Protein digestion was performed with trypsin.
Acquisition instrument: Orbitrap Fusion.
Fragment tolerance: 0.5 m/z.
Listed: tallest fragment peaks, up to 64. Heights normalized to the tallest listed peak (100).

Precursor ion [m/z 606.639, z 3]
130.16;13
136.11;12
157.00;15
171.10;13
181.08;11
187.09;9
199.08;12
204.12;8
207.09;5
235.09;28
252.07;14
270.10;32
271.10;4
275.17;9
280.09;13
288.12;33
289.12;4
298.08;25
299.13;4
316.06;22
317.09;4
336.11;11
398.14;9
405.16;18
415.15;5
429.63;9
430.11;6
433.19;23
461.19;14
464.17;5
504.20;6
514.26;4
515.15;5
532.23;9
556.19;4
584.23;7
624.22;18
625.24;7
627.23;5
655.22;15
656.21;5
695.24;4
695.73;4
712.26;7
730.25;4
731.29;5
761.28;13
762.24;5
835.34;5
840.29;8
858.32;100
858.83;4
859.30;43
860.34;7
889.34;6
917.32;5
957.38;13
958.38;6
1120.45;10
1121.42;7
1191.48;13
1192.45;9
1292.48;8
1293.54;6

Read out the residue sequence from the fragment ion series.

The precursor is at m/z 606.639, its charge is 3+, and its neutral mass is 1816.895 Da.

The y-ion series, read from the C-terminus, with a start of 19.018 (water plus a proton):
y2 204.12: +185.10 = a gap (could be A + N, or G + K/Q, in either order)
y3 275.17: +71.05 = A
y4 461.19: +186.02 = W
y5 624.22: +163.03 = Y
y6 761.28: +137.06 = H
y7 858.32: +97.04 = P
y8 957.38: +99.06 = V
y9 1120.45: +163.07 = Y
y10 1191.48: +71.03 = A
y11 1292.48: +101.00 = T
End of the y ladder to MH+: 525.42 = residues left unassigned

Reading the b ions from the N-terminus, with a proton (1.007) as the start:
b2 316.06: +315.05 = a gap (could be E + W, in either order)
b 627.23: +311.17 = residues left unassigned

From b 316.06, y 1292.48 and the neutral mass: 210.37 = a gap (could be L/I + P, in either order)

Sequence with mass gaps: [gap 315.05][gap 210.37]TAYVPHYWA[gap 185.10].

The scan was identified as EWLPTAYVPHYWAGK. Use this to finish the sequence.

EW accounts for the 315.05 gap (calc. 315.122).
LP accounts for the 210.37 gap (calc. 210.137).
GK accounts for the 185.10 gap (calc. 185.116).
Calculated mass 1816.894 Da; observed 1816.895 Da.

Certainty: 99%
Peak assignments:
y2	204.12
y3	275.17
y4	461.19
y5	624.22
y6	761.28
y7	858.32
y7++	429.63
y8	957.38
y9	1120.45
y10	1191.48
y10+++	398.14
y11	1292.48
y12++	695.24
b2	316.06
b5	627.23
y2-NH3	187.09
b2-H2O	298.08
a2	288.12
Imm-Y	136.11
y5 isotope	625.24
y6 isotope	762.24
y8 isotope	958.38
y9 isotope	1121.42
y10 isotope	1192.45
y11 isotope	1293.54